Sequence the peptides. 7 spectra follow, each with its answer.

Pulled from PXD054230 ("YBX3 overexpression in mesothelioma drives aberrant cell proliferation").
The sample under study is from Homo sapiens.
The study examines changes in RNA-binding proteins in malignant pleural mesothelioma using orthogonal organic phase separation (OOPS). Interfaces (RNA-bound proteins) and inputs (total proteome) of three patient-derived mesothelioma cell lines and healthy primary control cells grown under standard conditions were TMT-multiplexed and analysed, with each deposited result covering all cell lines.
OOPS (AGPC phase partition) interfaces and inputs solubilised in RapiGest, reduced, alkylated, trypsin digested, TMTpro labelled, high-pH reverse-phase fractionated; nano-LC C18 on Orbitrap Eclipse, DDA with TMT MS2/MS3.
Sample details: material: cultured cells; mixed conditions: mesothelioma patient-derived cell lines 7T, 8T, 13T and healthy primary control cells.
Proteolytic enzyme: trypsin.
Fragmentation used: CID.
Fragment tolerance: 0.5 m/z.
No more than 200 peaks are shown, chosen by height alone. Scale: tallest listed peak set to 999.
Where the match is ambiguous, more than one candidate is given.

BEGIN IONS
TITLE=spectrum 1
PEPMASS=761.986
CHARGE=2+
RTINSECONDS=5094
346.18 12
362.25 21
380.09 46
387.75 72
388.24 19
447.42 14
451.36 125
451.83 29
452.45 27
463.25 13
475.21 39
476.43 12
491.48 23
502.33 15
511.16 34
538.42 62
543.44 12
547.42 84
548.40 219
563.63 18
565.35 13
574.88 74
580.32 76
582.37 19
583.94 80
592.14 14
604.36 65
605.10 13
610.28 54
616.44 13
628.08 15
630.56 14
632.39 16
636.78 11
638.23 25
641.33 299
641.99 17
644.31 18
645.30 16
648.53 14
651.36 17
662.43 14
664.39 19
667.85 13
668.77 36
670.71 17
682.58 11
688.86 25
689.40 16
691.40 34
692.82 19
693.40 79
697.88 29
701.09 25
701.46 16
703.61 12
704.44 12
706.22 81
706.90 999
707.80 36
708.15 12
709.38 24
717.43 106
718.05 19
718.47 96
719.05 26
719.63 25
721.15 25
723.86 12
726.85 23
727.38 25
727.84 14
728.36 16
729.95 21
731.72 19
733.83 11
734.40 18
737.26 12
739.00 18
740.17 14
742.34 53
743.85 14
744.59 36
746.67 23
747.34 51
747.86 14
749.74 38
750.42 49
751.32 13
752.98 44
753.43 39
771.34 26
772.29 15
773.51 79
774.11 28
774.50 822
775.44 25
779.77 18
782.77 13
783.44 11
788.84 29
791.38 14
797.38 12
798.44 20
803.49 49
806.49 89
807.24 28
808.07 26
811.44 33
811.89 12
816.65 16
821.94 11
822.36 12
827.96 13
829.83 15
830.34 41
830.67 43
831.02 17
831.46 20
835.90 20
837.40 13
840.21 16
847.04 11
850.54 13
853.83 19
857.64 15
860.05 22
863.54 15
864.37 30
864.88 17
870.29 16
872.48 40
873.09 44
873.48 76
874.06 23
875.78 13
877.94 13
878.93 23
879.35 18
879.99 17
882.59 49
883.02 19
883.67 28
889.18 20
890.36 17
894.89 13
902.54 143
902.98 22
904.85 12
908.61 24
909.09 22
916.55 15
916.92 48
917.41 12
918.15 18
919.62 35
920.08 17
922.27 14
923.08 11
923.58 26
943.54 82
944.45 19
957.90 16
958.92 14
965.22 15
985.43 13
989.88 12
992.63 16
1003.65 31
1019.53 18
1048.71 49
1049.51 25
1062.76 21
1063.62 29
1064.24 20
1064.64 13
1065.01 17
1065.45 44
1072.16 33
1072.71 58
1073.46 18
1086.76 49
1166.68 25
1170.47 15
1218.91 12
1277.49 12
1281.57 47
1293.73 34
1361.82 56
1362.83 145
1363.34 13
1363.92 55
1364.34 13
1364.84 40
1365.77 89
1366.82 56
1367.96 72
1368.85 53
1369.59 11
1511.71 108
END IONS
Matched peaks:
ion	m/z
y1 +K[+304.2071]	451.36
y2 +E	580.32
y3 +L	693.40
y4 +L	806.49
y5 +I	919.62
y6 +E	1048.71
b1 +[+304.2071]-G	362.25
b2 +I	475.21
b3 +E	604.36
b4 +I	717.43
b6 +LL	943.54
b7 +E	1072.71
y5-NH3	902.54
b6 isotope	944.45
y6 isotope	1049.51
What it could be:
  [+304.2071]-GIEILLEK[+304.2071] (prob. 90%)
Formula: C58[13C]14H125N11[15N]4O19
Explained intensity: 12%
Bond coverage: 7 of 7
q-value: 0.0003

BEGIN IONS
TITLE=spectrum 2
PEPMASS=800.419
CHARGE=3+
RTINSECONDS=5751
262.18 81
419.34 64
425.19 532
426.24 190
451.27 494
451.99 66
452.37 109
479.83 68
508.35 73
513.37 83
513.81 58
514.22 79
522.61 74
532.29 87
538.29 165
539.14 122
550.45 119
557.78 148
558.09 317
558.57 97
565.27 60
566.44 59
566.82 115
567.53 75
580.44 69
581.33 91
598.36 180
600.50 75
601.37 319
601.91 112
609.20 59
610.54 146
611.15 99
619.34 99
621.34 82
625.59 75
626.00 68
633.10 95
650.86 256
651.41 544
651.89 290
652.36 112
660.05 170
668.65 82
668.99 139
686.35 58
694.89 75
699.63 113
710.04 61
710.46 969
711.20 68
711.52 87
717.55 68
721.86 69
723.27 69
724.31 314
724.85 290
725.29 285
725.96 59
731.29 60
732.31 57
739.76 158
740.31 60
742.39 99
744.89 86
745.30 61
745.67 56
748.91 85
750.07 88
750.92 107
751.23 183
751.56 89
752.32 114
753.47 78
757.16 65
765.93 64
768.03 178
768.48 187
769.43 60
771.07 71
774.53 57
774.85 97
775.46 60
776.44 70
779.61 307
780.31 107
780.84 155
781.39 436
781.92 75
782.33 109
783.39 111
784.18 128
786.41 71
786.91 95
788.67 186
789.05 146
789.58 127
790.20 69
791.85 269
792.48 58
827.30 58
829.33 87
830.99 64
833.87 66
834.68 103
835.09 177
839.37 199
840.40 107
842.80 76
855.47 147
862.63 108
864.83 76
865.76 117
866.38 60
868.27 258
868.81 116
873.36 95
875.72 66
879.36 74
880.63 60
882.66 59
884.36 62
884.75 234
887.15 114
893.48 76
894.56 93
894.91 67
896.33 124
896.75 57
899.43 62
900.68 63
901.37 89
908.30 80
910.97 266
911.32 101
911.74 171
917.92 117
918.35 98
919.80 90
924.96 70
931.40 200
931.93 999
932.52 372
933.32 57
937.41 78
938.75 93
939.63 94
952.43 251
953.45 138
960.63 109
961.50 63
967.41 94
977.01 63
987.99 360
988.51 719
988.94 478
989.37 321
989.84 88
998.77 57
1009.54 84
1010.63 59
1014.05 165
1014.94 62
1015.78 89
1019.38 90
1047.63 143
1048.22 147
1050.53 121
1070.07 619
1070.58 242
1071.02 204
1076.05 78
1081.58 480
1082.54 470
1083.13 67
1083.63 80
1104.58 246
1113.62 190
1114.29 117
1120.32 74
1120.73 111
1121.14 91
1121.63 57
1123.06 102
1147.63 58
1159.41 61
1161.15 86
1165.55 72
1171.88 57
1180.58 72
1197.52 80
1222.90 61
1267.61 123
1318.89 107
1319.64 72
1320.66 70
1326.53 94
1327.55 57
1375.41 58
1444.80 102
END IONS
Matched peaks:
ion	m/z
y2 +SR	262.18
y3 +Y	425.19
y4 +L	538.29
y5 +A	609.20
y6 +D	724.31
y7 +D	839.37
y8 +I	952.43
y9 +E	1081.58
y10 +V	1180.58
y11 +S	1267.61
b1 +[+304.2071]-N	419.34
b2 +L	532.29
b4 +PI	742.39
b6 +MS	960.63
b9++ +TAS	610.54
b10 +V	1318.89
b10++	660.05
b12++ +EI	781.39
b15++ +DDA	931.93
b16++ +L	988.51
a3	601.37
y15++ or b13-H2O++	829.33
y3 isotope	426.24
y7 isotope	840.40
y8 isotope	953.45
b6 isotope	961.50
What it could be:
  [+304.2071]-NLPIMSTASVEIDDALYSR (prob. 90%)
Formula: C98[13C]7H172N24[15N]2O35S
Explained intensity: 22%
Bond coverage: 14 of 18
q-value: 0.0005

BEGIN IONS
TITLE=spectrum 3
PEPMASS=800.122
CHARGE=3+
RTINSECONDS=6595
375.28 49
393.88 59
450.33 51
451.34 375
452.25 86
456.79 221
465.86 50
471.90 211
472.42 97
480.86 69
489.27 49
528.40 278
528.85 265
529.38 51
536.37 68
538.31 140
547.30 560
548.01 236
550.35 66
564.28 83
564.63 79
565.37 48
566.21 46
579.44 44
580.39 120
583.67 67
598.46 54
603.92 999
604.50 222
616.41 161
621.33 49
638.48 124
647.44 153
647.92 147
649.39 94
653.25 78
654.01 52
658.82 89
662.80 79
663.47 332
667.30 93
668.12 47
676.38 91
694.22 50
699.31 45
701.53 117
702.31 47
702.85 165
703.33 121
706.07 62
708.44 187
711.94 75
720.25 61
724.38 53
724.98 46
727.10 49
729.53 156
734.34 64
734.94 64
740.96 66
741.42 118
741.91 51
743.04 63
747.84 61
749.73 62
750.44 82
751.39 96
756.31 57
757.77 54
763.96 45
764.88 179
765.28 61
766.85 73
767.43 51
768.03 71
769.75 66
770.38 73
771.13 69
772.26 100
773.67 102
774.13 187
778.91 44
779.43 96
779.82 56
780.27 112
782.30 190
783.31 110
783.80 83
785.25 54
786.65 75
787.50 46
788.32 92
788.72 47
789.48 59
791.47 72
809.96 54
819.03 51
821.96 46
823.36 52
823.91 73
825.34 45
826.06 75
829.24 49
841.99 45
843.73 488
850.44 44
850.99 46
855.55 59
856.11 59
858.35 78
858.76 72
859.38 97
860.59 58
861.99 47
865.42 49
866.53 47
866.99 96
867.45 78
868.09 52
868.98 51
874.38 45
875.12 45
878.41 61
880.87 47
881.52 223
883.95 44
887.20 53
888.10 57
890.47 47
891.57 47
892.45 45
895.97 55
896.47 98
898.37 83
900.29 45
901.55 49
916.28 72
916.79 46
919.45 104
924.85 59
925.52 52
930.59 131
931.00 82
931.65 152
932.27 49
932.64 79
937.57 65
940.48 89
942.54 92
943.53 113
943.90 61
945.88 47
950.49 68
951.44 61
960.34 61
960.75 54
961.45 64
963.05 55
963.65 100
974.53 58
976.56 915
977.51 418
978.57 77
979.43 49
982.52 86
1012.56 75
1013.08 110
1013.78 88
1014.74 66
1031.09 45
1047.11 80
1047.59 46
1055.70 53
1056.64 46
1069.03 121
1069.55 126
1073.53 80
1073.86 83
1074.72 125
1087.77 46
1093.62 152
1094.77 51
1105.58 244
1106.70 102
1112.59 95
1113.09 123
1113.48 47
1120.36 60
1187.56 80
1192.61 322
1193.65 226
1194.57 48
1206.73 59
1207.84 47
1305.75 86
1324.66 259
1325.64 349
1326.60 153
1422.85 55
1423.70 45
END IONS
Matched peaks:
ion	m/z
y3 +LSR	375.28
y4 +Y	538.31
y5 +E	667.30
y6 +L	780.27
y8 +PV	976.56
y9 +E	1105.58
y10 +S	1192.61
y11 +I	1305.75
b3 +[+304.2071]-VLV	616.41
b4 +L	729.53
b7 +GSG	930.59
b8 +Y	1093.62
b8++	547.30
b9 +I	1206.73
b9++	603.92
b10++ +S	647.44
b11 +E	1422.85
b15++	931.00
b17++ +YL	1069.03
b18++ +S	1112.59
y5 isotope	668.12
y8 isotope	977.51
b8 isotope	1094.77
y9 isotope	1106.70
y10 isotope	1193.65
b9 isotope	1207.84
b11 isotope	1423.70
What it could be:
  [+304.2071]-VLVLGSGYISEPVLEYLSR (prob. 90%)
Formula: C105[13C]7H181N23[15N]2O32
Explained intensity: 27%
Bond coverage: 13 of 18
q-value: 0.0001

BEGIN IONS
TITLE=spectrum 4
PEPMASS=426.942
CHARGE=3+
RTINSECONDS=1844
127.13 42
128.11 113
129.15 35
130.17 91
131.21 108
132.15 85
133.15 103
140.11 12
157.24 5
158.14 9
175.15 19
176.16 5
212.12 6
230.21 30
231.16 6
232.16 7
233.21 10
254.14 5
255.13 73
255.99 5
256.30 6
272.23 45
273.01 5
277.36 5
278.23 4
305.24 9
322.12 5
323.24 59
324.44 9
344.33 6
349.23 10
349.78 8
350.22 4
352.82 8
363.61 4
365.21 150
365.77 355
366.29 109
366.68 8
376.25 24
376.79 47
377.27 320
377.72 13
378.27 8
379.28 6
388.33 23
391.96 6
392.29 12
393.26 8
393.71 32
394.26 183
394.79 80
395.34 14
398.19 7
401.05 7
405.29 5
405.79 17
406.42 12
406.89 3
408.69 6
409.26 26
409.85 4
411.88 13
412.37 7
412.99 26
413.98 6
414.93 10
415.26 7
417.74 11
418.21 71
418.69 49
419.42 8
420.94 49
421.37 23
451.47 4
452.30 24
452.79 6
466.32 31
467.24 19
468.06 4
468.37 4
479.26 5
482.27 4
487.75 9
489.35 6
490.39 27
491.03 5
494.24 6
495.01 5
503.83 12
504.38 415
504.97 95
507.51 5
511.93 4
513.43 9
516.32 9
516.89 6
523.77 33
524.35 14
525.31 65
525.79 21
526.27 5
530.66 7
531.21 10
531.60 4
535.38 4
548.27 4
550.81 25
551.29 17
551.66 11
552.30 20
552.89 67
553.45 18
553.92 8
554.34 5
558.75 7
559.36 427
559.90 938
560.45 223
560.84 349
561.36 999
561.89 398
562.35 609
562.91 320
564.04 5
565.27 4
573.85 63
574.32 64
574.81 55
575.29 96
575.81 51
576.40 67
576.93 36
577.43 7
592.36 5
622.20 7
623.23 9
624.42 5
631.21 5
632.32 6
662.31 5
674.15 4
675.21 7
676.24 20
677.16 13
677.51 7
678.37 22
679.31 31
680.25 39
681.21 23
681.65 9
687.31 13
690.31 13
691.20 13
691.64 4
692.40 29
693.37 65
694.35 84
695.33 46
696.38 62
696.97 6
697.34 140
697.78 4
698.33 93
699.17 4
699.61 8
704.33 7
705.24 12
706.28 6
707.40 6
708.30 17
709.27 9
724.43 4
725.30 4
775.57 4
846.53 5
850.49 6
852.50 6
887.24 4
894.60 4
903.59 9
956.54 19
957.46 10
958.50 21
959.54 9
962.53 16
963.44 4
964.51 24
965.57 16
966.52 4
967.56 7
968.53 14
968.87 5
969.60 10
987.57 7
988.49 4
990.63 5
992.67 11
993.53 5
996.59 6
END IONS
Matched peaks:
ion	m/z
y2 +PR	272.23
y4++ +AK[+304.2071]	388.33
y6++ +GA	452.30
b1 +[+304.2071]-A	376.25
b4 +GAA	575.29
b6++ +K[+304.2071]P	552.89
y2-NH3	255.13
b3 or b5++	504.38
What it could be:
  [+304.2071]-AGAAK[+304.2071]PR (prob. 90%)
Formula: C44[13C]14H101N13[15N]4O14
Explained intensity: 8%
Bond coverage: 5 of 6
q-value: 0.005

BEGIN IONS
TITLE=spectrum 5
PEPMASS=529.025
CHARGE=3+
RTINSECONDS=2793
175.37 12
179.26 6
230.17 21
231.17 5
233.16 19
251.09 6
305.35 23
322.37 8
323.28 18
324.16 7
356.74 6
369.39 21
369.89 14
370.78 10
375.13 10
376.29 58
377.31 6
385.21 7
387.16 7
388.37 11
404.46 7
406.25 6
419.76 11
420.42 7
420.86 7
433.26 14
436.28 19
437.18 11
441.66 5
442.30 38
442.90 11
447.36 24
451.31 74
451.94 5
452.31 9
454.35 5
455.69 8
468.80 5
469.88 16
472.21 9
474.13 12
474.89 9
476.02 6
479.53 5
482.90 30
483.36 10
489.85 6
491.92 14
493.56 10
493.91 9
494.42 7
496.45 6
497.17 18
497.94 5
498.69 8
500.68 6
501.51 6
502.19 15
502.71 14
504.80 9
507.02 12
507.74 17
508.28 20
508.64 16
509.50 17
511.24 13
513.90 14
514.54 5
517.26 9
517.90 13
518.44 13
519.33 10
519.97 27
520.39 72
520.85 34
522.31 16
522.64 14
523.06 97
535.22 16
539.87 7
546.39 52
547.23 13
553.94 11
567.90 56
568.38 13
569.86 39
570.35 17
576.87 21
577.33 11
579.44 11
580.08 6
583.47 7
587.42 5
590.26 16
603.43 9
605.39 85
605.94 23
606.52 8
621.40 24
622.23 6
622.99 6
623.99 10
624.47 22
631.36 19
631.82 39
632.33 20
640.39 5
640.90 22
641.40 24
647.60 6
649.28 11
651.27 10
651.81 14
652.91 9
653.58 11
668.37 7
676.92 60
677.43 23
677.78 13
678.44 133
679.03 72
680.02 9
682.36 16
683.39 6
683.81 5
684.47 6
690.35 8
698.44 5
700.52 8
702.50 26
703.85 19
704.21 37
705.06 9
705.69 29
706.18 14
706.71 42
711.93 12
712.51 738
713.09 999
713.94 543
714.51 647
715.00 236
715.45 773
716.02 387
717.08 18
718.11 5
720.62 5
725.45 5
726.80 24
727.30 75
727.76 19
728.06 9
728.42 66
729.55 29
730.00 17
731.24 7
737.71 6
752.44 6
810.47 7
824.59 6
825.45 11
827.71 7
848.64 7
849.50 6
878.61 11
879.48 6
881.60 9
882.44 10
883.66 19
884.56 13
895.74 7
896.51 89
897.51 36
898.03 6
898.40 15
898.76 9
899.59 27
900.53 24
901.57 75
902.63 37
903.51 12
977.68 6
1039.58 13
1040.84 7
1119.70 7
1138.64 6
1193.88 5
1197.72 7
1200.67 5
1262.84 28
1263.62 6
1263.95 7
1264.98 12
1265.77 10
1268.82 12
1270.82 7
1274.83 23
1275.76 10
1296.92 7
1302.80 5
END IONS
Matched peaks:
ion	m/z
y1 +K[+304.2071]	451.31
y2++ +K[+304.2071]	442.30
y4++ +GV	520.39
y5++ +V	569.86
y6++ +A	605.39
b1 +[+304.2071]-A	376.29
b2 +A	447.36
b3 +V	546.39
b5 +GV	702.50
b6++ +K[+304.2071]	567.90
p-H2O+++	523.06
b1 isotope	377.31
b3 isotope	547.23
What it could be:
  [+304.2071]-AAVGVK[+304.2071]K[+304.2071] (prob. 90%)
Formula: C54[13C]21H132N12[15N]6O17
Explained intensity: 8%
Bond coverage: 5 of 6
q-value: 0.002

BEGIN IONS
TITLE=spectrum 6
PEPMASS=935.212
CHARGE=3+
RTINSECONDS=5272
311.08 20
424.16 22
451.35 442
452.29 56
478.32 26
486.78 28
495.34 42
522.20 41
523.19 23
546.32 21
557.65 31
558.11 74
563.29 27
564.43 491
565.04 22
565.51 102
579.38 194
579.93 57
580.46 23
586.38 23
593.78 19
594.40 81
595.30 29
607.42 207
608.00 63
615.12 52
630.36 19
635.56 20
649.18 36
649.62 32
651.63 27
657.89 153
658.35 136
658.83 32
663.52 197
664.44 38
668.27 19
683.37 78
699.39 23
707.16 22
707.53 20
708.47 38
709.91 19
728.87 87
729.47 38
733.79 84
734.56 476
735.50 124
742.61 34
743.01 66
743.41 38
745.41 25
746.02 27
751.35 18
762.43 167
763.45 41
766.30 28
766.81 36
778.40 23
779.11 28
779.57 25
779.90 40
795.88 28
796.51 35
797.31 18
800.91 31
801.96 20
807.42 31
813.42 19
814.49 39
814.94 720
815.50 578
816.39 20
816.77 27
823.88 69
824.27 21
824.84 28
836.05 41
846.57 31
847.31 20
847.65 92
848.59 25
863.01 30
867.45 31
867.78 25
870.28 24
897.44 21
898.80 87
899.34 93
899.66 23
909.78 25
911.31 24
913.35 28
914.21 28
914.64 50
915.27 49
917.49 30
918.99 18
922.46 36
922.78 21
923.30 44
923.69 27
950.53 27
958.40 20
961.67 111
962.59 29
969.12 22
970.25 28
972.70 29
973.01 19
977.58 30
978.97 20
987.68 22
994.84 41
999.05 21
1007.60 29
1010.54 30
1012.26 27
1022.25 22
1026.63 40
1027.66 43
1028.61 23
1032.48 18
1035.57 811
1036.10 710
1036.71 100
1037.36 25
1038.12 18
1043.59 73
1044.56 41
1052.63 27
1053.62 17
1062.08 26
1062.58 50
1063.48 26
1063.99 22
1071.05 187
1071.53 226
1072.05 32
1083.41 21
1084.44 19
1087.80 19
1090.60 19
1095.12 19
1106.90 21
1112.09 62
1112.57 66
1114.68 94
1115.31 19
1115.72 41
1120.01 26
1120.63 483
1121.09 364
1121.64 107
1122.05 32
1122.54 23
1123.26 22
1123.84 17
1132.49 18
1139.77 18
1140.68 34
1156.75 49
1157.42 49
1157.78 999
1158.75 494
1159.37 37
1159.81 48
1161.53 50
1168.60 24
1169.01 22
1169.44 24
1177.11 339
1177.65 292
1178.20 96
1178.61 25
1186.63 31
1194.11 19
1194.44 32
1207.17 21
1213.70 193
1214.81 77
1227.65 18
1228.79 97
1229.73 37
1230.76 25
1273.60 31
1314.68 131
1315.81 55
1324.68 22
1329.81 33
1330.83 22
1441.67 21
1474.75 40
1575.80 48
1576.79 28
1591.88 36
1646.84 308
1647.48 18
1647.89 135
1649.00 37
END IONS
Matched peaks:
ion	m/z
y1 +K[+304.2071]	451.35
y2 +I	564.43
y3 +V	663.52
y4 +A	734.56
y5 +I	847.65
y6 +N	961.67
y8 +PV	1157.78
y8++	579.38
y9 +A	1228.79
y10 +T	1329.81
b4	762.43
b7 +PLA	1043.59
b8 +A	1114.68
b9 +V	1213.70
b9++	607.42
b10 +T	1314.68
b10++	657.89
b11 +C[+57.0215]	1474.75
b12 +T	1575.80
b13 +A	1646.84
b17++	1035.57
b18++ +A	1071.53
b19++ +V	1120.63
b20++ +I	1177.11
b11-H2O++	728.87
b13-H2O++	814.94
y1 isotope	452.29
y3 isotope	664.44
y4 isotope	735.50
b4 isotope	763.45
y5 isotope	848.59
y6 isotope	962.59
b7 isotope	1044.56
y8 isotope	1158.75
b9 isotope	1214.81
y9 isotope	1229.73
b10 isotope	1315.81
y10 isotope	1330.83
b12 isotope	1576.79
What it could be:
  [+42.0106]-ASEK[+304.2071]PLAAVTC[+57.0215]TAPVNIAVIK[+304.2071] (prob. 99%)
Formula: C113[13C]14H217N27[15N]4O36S
Explained intensity: 52%
Bond coverage: 14 of 20
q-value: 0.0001

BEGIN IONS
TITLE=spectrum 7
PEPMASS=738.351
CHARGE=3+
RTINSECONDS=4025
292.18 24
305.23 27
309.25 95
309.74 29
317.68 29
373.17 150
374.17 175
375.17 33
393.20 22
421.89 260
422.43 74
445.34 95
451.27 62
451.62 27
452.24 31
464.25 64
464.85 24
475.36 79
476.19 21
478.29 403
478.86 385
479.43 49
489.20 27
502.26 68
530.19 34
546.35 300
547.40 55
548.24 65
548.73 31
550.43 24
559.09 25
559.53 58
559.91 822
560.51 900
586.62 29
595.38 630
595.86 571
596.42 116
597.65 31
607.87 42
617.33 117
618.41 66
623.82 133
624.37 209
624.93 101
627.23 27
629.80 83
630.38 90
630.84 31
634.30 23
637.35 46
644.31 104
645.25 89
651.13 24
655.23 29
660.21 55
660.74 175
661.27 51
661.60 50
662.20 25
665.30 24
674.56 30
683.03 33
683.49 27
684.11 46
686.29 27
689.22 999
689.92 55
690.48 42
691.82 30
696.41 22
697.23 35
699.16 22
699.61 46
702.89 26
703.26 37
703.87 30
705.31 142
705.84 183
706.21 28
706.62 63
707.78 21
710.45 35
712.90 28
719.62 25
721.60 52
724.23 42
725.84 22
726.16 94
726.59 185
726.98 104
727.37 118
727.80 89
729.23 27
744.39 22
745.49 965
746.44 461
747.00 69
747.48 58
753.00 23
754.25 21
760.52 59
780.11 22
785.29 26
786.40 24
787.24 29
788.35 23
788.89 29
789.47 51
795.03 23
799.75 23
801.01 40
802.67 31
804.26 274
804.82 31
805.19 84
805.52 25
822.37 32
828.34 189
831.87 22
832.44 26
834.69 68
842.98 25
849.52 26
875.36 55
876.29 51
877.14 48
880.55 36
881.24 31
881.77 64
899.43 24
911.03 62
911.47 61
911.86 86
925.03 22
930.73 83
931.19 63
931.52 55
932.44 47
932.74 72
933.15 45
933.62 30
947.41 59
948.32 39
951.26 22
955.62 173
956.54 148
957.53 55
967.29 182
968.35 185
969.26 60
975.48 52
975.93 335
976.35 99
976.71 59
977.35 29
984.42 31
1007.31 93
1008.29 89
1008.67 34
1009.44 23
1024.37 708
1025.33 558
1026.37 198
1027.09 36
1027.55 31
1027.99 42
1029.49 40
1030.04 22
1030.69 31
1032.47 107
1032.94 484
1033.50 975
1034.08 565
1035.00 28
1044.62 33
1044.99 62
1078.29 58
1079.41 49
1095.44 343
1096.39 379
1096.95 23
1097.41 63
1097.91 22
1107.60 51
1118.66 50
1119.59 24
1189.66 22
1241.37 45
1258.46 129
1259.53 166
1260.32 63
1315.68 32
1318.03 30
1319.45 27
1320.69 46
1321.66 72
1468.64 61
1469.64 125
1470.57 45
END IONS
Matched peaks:
ion	m/z
y3 +ENM	393.20
y4 +H	530.19
y5 +N	644.31
y6 +C[+57.0215]	804.26
y7 +Y	967.29
y8 +G	1024.37
y9 +A	1095.44
y10 +Y	1258.46
y10++	629.80
y12 +PL	1468.64
b2 +[+304.2071]-GI	475.36
b3 +A	546.35
b4 +A	617.33
b4++	309.25
b5 +Q	745.49
b6++ +P	421.89
b7 +L	955.62
b7++	478.29
b8 +Y	1118.66
b8++	559.91
b9 +A	1189.66
b9++	595.38
b10++ +G	623.82
b11++ +Y	705.84
b15++	975.93
b16++ +N	1032.94
y8-NH3	1007.31
b2 isotope	476.19
b3 isotope	547.40
b5 isotope	746.44
y8 isotope	1025.33
b8 isotope	1119.59
What it could be:
  [+304.2071]-GIAAQPLYAGYC[+57.0215]NHENM (prob. 99%)
Formula: C90[13C]7H146N24[15N]2O29S2
Explained intensity: 38%
Bond coverage: 15 of 16
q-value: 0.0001